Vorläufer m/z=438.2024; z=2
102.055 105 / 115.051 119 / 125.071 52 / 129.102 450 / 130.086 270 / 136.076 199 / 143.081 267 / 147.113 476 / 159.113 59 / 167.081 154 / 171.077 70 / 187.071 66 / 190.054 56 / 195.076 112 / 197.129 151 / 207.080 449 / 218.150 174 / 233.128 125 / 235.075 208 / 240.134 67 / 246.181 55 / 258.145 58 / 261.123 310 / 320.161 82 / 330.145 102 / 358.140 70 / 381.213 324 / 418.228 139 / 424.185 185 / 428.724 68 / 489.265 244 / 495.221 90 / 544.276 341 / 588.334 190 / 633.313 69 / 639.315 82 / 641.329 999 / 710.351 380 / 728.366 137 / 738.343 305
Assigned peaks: y1-H2O 129.102, y1-NH3 130.086, Y immonium 136.076, y1 147.113, b2-CH4SO 171.077, a2 207.080, y2 218.150, int(PY-CO) 233.128, b2 235.075, int(PY) 261.123, y3 381.213, int(PYY) 424.185, int(PYYA) 495.221, y4 544.276, y5 641.329, y6-H2O 710.351, y6 728.366
Candidate: M[Oxidation]SPYYAK - 0.99
PTMs: oxidation on M1
Bond coverage: 6 of 6
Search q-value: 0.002
From protein: 6.8 kDa mitochondrial proteolipid-like (atp5mj, B3DFK4)
Organism: Danio rerio
Order not fixed by the main ion series: none

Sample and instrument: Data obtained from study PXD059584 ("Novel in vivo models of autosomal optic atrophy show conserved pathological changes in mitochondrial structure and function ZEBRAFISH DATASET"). Organism of origin: Danio rerio. Recorded for this sample: material: larval heads. The enzyme used for digestion was trypsin. Mass spectrometer used: Q Exactive. Fragment m/z values are singly charged equivalents where a charge could be assigned, and as recorded otherwise.